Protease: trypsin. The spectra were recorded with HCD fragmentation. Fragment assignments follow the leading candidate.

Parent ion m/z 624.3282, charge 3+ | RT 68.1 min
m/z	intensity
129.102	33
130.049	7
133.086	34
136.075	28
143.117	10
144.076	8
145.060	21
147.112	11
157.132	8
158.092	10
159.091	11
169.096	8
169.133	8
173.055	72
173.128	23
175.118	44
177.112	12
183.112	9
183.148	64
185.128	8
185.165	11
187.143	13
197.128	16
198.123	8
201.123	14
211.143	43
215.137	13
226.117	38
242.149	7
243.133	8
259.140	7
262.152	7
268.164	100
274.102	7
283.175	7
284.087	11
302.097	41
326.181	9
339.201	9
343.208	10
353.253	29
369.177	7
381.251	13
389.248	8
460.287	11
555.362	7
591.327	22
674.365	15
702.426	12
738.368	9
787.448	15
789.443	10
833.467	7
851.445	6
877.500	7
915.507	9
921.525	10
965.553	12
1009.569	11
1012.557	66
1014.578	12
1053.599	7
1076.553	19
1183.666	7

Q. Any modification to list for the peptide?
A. Yes, the peptide carries oxidation on M12.

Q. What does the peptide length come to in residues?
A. It has 17 residues.

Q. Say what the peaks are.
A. 175.12 y1, 389.25 y3, 460.29 y4, 591.33 y5, 738.37 y6, 851.45 y7, 1076.55 y9, 173.06 b2, 302.10 b3, 158.09 y1-NH3, 259.14 y2-NH3, 674.37 y6-CH4SO, 787.45 y7-CH4SO, 915.51 y8-CH4SO, 1012.56 y9-CH4SO, 284.09 b3-H2O, 145.06 a2, 274.10 a3, 268.16 int. PLG, 339.20 int. IPQ, 381.25 int. LPLG

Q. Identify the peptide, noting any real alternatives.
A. GDELPLGIPQLM[Oxidation]MALTR
Confidence: 98%

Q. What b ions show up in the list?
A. b2 and b3.

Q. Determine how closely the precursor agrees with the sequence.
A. Compared with the calculated m/z (624.3304), the error amounts to -3.5 ppm.